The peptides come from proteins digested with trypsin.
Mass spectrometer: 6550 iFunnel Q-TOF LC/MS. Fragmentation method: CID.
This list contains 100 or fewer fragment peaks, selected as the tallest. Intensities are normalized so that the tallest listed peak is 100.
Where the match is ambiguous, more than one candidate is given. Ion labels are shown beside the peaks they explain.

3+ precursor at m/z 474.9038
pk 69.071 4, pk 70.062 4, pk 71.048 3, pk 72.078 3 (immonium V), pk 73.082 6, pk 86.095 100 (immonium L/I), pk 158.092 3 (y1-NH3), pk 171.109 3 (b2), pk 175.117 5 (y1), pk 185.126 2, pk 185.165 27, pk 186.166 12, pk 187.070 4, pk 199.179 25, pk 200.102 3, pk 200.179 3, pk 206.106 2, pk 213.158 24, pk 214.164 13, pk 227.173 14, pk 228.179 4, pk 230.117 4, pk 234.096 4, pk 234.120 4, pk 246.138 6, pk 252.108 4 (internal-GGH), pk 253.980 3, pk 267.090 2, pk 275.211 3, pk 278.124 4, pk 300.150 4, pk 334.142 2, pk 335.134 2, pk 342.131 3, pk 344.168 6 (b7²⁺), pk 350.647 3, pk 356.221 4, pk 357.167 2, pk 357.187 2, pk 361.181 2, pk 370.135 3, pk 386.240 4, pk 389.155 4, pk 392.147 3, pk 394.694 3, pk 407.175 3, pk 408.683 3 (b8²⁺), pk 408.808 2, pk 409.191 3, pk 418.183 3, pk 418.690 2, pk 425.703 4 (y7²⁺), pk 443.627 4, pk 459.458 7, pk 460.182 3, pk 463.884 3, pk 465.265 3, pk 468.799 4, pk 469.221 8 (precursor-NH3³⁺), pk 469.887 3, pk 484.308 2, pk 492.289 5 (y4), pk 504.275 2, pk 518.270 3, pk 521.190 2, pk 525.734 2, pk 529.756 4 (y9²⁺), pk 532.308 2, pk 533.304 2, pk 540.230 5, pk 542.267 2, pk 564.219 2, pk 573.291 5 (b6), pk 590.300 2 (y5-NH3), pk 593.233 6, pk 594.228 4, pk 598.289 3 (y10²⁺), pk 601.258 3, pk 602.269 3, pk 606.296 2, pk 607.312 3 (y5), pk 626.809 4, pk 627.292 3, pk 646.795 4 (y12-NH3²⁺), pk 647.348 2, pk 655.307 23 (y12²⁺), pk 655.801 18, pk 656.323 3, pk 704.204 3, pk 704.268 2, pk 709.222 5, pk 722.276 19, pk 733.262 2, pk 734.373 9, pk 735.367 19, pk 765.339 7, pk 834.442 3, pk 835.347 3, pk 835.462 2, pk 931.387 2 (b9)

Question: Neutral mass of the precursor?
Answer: (m/z − 1.00728) × 3 = 1421.690 Da.

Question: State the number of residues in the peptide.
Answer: Residue count: 13.

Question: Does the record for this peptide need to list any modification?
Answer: No, nothing to report.

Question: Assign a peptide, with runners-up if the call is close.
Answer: IGGHHANEDFAVR - very strong, 99%

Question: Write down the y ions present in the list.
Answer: y1, y4, y5, y7, y9, y10 and y12.